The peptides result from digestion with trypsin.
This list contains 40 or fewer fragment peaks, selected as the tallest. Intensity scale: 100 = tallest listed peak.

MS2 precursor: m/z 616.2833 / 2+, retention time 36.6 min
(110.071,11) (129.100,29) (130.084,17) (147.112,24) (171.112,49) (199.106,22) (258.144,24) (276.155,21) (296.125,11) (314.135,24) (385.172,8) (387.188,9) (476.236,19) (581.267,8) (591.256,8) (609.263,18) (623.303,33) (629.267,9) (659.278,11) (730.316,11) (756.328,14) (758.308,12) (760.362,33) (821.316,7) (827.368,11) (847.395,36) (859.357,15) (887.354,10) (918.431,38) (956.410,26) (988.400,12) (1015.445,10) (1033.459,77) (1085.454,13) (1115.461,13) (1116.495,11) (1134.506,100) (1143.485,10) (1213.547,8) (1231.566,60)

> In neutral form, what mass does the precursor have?
Computed: 1230.552 Da. Method: (m/z − 1.00728) × 2.

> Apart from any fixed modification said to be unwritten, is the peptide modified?
None.

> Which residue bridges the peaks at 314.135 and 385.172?
Measured gap 71.037 versus residue mass 71.037: a match to alanine (A).

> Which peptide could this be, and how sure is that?
PTDASHFAEEK
P(correct): 0.99

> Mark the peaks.
147.112  y1
276.155  y2
476.236  y4
623.303  y5
760.362  y6
847.395  y7
918.431  y8
1033.459  y9
1134.506  y10
199.106  b2
314.135  b3
385.172  b4
609.263  b6
756.328  b7
827.368  b8
956.410  b9
1085.454  b10
258.144  y2-H2O
387.188  y3-H2O
1015.445  y9-H2O
1116.495  y10-H2O
296.125  b3-H2O
591.256  b6-H2O
171.112  a2
581.267  a6
1231.566  p
110.071  Imm-H

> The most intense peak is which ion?
That peak, m/z 1134.506, is y10: the last 10 residues (TDASHFAEEK), charge 1+.

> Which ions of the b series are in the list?
b2, b3, b4, b6, b7, b8, b9 and b10.